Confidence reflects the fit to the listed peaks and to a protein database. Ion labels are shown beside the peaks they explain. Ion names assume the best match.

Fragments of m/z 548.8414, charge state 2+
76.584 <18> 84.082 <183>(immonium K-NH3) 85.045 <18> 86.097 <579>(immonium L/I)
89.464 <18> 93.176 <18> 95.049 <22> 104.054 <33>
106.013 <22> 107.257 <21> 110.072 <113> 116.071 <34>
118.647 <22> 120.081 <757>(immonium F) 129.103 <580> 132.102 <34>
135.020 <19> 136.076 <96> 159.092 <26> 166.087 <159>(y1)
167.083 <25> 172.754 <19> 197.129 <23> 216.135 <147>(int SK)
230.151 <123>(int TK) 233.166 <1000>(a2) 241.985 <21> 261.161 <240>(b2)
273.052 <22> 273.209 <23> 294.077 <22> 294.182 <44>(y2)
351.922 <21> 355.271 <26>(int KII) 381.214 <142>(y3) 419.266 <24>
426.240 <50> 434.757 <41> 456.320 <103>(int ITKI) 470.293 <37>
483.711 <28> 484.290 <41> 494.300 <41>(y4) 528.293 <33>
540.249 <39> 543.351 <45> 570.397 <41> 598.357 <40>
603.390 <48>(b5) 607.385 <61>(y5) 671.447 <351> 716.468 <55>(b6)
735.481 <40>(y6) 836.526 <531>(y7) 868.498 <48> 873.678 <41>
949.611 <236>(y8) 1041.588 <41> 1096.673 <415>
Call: FITKIISKF (prob. 99%)
Chemical formula: C55H89N11O12 | Error: -0.9 ppm | Explained intensity: 64% | Backbone bonds with an ion: 8 of 8 | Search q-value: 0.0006 | Protein's organism: Homo sapiens | Neutral mass: 1095.668 Da | Residues the ladder does not order: none

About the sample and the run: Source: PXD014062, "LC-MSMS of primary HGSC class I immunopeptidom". The sample derives from Homo sapiens. Digestion: none; peptides measured without protease treatment. MS used: Q Exactive HF.